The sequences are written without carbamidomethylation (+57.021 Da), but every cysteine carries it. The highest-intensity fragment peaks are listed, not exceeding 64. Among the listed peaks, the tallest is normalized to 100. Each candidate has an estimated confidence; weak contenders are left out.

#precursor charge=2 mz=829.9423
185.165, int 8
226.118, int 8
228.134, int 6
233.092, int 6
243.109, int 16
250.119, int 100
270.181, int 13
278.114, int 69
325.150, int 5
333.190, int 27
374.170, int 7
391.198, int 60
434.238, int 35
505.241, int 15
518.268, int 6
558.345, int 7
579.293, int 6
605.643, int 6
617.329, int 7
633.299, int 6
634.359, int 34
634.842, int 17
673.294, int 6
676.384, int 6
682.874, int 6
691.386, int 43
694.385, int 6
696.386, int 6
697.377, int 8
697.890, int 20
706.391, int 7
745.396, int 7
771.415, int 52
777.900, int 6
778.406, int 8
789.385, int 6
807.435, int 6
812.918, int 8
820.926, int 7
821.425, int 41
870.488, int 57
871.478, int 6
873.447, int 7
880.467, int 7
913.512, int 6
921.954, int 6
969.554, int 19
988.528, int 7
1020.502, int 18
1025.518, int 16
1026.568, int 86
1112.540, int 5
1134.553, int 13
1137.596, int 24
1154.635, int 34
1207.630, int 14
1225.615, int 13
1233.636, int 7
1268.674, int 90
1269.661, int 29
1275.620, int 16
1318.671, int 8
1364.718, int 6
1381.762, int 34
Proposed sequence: NYLNQGVVHSITWK
Assignment confidence: 99%
Could also be: none
Mods: none; Elemental formula: C76H115N21O21; Precursor error: +7.5 ppm; Intensity explained: 76%; Cleavages seen: 11 of 13; Protein: Importin-8 (IPO8, O15397); Protein positions: 328-341; Species: Homo sapiens; Observed mass: 1657.870 Da
Assignments: 228.134 int. LN | 243.109 int. NQ | 250.119 a2 | 278.114 b2 | 333.190 y2 | 374.170 b3-NH3 | 391.198 b3 | 434.238 y3 | 505.241 b4 | 617.329 y5-NH3 | 633.299 b5 | 634.359 y5 | 634.842 y11++ | 673.294 b6-NH3 | 682.874 y12-NH3++ | 691.386 y12++ | 771.415 y6 | 789.385 b7 | 820.926 p-H2O++ | 821.425 p-NH3++ | 870.488 y7 | 969.554 y8 | 1025.518 b9 | 1026.568 y9 | 1112.540 b10 | 1137.596 y10-NH3 | 1154.635 y10 | 1207.630 b11-H2O | 1268.674 y11 | 1364.718 y12-NH3 | 1381.762 y12

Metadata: Sample source (organism): Homo sapiens. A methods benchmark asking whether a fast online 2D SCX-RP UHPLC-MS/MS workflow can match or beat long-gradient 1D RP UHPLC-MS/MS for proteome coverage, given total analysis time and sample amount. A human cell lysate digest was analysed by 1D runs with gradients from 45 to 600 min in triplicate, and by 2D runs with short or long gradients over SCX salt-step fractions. Sample details: run type: fraction series; material: cell lysate tryptic digest; method: 2D SCX-RP UHPLC-MS/MS, long gradients; fraction: SCX 100 mM salt step. How were the ions fragmented? By HCD.